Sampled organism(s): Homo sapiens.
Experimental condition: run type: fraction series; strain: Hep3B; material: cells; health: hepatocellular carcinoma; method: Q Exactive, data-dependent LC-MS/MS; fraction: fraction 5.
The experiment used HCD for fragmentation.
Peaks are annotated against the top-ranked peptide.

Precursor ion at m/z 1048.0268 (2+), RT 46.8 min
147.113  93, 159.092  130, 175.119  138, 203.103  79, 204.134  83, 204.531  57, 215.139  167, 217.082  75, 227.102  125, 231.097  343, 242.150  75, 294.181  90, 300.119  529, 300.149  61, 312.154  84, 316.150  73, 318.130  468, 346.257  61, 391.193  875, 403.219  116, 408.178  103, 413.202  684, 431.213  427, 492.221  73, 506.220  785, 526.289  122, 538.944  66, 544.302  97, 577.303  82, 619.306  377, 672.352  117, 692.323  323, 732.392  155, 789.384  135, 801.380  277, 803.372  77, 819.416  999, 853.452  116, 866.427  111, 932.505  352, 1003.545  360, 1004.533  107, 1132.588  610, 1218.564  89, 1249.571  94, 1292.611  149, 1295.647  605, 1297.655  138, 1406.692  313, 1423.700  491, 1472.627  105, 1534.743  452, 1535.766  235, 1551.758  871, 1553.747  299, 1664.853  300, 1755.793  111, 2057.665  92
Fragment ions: y1 +R 175.12 | y3 +SE 391.19 | y4 +N[+0.9840] 506.22 | y5 +L 619.31 | y6 +L 732.39 | y7 +S 819.42 | y8 +I 932.51 | y9 +A 1003.55 | y10 +E 1132.59 | y11 +Y 1295.65 | y12 +Q 1423.70 | y13 +Q 1551.76 | y14 +I 1664.85 | b2 +TE 231.10 | b3 +S 318.13 | b4 +L 431.21 | b5 +I 544.30 | b6 +Q 672.35 | y12-17 1406.69 | y13-17 1534.74 | b3-18 300.12 | b4-18 413.20 | b5-18 526.29 | a2 203.10 | a4 403.22 | int ES 217.08 | int IQ 242.15 | int LN[+0.9840]S 316.15
Sequence: TESLIQQYEAISLLN[+0.9840]SER [confident]
Modifications: deamidation on N15; Calculated mass: 2094.0481 Da; Error: -4.3 ppm; Bond coverage: 15 of 17; Source protein: Microtubule-actin cross-linking factor 1, isoforms 6/7 (MACF1, O94854); Protein positions: 1881-1898; Taxon: Homo sapiens; Residues whose order the peaks leave open: T1-E2, S16-E17